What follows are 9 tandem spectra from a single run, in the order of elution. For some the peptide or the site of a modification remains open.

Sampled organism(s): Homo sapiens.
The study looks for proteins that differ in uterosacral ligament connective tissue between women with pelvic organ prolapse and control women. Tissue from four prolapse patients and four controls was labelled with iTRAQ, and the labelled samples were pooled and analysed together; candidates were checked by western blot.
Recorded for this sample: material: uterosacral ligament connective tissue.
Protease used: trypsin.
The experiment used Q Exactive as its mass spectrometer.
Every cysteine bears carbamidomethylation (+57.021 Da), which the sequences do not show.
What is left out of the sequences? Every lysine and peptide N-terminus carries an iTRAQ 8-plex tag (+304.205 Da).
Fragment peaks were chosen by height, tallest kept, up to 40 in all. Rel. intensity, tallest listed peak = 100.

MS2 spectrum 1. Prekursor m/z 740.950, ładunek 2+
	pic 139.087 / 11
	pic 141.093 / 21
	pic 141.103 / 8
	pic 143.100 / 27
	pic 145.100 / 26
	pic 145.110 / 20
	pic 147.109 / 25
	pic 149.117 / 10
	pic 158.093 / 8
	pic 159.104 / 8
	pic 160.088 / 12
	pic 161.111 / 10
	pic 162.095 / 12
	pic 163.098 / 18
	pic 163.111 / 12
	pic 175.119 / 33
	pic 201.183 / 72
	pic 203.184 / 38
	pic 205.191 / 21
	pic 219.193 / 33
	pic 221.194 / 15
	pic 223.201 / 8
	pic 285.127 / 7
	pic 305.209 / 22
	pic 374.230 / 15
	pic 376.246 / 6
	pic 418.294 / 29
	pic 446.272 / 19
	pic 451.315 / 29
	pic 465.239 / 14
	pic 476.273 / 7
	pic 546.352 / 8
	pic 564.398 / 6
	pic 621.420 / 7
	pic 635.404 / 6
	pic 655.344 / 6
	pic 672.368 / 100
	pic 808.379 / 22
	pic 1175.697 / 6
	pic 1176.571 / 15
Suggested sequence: LQAAGN[+0.9840]AVK [less likely, 30%]
Peaks accounted for: y1+ at 451.315, y3+ at 621.420, b1+ at 418.294, b2+ at 546.352

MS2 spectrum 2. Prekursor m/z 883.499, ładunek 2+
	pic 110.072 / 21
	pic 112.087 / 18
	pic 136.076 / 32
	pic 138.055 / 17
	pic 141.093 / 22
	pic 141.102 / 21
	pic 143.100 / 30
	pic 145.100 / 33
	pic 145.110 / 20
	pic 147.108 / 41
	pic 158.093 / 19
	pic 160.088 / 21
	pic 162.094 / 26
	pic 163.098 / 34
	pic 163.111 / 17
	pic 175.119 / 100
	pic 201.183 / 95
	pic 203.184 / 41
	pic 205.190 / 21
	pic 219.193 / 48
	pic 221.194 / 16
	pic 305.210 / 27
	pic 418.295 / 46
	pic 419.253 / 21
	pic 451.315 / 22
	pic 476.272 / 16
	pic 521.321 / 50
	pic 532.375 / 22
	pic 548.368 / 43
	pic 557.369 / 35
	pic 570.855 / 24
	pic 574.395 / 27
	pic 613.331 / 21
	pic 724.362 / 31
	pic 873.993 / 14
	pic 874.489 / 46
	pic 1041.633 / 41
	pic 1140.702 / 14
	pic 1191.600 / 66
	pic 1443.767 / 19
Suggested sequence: LRPVAAEVYGTER isolated at M+1 [more likely than not, 80%]
Peaks accounted for: y1+ at 175.119, y6+ at 724.362, y11+ at 1191.600, b1+ at 418.295, b2+ at 574.395, b7+ at 1041.633, b7++ at 521.321, b8+ at 1140.702, b8++ at 570.855, y1-NH3+ at 158.093, b2-NH3+ at 557.369, precursor-H2O++ at 873.993, precursor-NH3++ at 874.489, immonium R-NH3 at 112.087, immonium Y at 136.076, intact tag at 305.210

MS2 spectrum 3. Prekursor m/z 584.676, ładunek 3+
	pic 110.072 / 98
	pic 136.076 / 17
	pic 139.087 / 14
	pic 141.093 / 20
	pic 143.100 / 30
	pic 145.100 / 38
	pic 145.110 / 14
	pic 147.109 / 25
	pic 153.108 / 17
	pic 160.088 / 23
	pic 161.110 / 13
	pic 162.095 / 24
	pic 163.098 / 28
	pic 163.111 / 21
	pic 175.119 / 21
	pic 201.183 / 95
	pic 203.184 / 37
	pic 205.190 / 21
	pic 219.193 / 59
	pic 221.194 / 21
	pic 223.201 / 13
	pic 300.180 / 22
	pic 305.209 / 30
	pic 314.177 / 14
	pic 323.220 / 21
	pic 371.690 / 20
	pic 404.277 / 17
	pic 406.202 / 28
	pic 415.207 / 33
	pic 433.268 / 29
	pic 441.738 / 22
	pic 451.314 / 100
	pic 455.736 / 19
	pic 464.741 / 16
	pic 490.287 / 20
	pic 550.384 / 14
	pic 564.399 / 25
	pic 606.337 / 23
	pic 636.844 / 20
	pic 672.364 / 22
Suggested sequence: QGHN[+0.9840]SVFLIK [almost certain, 98%]
Peaks accounted for: y1+ at 451.314, y2+ at 564.399, b1+ at 433.268, b2+ at 490.287, b3++ at 314.177, b4++ at 371.690, b5++ at 415.207, b6++ at 464.741, b5-H2O++ at 406.202, b6-H2O++ at 455.736, immonium H at 110.072, intact tag at 305.209

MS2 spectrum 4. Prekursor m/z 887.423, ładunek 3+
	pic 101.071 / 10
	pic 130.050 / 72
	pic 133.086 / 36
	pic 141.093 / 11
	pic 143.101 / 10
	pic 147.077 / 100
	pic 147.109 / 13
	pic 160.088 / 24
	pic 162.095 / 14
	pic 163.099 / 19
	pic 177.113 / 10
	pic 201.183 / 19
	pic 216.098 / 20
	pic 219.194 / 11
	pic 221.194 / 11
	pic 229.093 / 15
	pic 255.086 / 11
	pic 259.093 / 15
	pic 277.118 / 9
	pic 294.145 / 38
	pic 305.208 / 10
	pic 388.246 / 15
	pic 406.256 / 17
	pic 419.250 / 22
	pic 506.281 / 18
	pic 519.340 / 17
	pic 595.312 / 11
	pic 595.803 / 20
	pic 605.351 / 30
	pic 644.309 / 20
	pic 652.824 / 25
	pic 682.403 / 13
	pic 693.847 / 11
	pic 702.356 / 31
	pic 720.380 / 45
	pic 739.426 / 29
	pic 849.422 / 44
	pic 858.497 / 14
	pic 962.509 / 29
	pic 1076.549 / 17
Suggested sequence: NSVDELNNNVEAVSQTSSSSFQ [highly likely, 90%]
Peaks accounted for: y1+ at 147.077, y2+ at 294.145, b1+ at 419.250, b2+ at 506.281, b3+ at 605.351, b4+ at 720.380, b5+ at 849.422, b6+ at 962.509, b7+ at 1076.549, y1-NH3+ at 130.050, y2-NH3+ at 277.118, internal SQ at 216.098, internal NN at 229.093, immonium Q at 101.071

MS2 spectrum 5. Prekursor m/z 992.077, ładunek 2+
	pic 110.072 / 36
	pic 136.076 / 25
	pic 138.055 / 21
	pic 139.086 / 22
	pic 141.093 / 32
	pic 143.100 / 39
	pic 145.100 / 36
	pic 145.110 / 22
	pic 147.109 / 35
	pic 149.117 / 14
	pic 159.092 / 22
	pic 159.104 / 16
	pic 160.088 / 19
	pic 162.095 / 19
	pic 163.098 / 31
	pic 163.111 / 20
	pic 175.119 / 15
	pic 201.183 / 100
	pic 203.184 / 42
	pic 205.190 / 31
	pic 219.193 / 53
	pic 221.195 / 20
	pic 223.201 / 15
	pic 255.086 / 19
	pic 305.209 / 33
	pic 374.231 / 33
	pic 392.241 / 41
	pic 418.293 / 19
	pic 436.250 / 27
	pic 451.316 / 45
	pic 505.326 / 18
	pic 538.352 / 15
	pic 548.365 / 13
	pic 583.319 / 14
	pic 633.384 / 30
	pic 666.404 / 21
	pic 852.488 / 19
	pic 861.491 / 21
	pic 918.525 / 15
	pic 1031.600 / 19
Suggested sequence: SIQLDGLVWGASK isolated at M+1 [almost certain, 99%]
Peaks accounted for: y1+ at 451.316, y2+ at 538.352, y4+ at 666.404, y5+ at 852.488, b1+ at 392.241, b2+ at 505.326, b3+ at 633.384, b5+ at 861.491, b6+ at 918.525, b7+ at 1031.600, immonium W at 159.092, intact tag at 305.209

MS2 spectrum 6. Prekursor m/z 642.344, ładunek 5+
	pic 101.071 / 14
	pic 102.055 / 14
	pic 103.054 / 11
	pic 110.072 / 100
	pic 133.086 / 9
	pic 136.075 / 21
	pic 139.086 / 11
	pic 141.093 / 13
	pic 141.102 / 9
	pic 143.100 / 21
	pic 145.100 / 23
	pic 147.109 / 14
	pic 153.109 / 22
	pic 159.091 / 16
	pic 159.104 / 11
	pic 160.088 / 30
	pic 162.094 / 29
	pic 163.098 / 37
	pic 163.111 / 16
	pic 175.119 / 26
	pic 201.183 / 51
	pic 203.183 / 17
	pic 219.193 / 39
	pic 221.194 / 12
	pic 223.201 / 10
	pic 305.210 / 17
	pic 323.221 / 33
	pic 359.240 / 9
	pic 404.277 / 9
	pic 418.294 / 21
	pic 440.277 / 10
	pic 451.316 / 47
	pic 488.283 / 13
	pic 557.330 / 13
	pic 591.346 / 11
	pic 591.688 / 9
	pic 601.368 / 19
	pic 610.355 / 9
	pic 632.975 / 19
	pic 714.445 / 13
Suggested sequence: IVEFHHNHIGQTPAESDFQLLEIAR isolated at M+2 [more likely than not, 65%]
Peaks accounted for: y1+ at 175.119, y3+ at 359.240, y4+ at 488.283, y5+ at 601.368, y6+ at 714.445, b1+ at 418.294, immonium Q at 101.071, immonium E at 102.055, immonium H at 110.072

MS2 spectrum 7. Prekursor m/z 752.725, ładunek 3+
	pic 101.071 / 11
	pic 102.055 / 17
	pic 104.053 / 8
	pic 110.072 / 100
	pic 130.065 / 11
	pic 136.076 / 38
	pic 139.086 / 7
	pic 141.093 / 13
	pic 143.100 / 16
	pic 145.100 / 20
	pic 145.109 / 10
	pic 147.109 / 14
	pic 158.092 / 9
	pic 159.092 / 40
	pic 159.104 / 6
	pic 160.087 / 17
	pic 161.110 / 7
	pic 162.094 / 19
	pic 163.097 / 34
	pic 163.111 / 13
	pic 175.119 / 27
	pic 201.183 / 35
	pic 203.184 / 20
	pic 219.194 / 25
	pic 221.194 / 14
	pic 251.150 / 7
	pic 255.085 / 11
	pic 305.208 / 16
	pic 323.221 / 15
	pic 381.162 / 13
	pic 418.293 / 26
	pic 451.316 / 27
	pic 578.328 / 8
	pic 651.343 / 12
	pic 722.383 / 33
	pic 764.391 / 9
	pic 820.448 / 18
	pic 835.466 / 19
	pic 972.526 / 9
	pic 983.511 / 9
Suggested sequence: ICLEYWNHLAAELYR isolated at M+1 [almost certain, 98%]
Peaks accounted for: y1+ at 175.119, y5+ at 651.343, y6+ at 722.383, y7+ at 835.466, y8+ at 972.526, b1+ at 418.293, b2+ at 578.328, b4+ at 820.448, b5+ at 983.511, y1-NH3+ at 158.092, internal HL at 251.150, immonium E at 102.055, immonium H at 110.072, immonium Y at 136.076, immonium W at 159.092

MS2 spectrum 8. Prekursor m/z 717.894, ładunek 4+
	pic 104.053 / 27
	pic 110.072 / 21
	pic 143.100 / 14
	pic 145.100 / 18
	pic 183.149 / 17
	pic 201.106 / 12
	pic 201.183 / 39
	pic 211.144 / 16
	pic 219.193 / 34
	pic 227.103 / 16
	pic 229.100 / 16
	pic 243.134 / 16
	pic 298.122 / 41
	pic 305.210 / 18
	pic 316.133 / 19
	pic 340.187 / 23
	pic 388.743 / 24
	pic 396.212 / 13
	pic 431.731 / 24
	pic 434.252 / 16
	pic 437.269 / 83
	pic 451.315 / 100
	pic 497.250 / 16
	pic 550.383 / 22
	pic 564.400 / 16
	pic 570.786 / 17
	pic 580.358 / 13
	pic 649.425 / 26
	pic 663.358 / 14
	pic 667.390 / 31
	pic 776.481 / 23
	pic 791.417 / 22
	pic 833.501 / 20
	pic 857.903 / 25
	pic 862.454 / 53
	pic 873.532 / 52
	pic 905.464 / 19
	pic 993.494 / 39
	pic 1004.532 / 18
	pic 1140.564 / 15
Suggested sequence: GTEAAGAMFLEAIPMSIPPEVK isolated at M+1 [highly likely, 90%]
Peaks accounted for: y1+ at 451.315, y2+ at 550.383, y4+ at 776.481, y4++ at 388.743, y5+ at 873.532, y5++ at 437.269, b4+ at 663.358, b6+ at 791.417, b7+ at 862.454, b8+ at 993.494, b9+ at 1140.564, internal IP-CO at 183.149, internal PM-CO at 201.106, internal IP at 211.144, internal PE at 227.103, internal PM at 229.100, internal LE at 243.134, internal PMS-H2O at 298.122, internal PMS at 316.133, immonium M at 104.053, intact tag at 305.210

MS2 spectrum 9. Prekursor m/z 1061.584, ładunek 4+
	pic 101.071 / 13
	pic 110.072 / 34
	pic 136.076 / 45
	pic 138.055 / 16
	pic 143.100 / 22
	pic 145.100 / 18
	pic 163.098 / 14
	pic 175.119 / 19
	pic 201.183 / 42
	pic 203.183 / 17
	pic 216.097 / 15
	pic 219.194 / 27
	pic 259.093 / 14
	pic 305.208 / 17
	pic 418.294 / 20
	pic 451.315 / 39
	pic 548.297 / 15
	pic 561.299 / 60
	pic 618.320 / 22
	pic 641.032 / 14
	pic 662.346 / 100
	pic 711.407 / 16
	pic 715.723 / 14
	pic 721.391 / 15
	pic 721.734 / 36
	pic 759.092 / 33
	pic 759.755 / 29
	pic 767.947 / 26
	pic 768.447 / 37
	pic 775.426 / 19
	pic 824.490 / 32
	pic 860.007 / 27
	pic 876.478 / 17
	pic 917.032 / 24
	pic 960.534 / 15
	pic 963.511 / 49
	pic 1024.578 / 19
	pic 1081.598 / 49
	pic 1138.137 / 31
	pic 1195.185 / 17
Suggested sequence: NEPVDRPPVLLIANSQNILATYLSGAQVSTITPTSTR isolated at M+2 [highly likely, 90%]
Peaks accounted for: y1+ at 175.119, y5+ at 561.299, y6+ at 662.346, y7+ at 775.426, y8+ at 876.478, y9+ at 963.511, b2+ at 548.297, b10++ at 711.407, b11++ at 767.947, b12++ at 824.490, b13++ at 860.007, b14++ at 917.032, b16++ at 1024.578, b17++ at 1081.598, b18++ at 1138.137, internal SQ at 216.097, immonium Q at 101.071, immonium Y at 136.076, b11++ iso1 at 768.447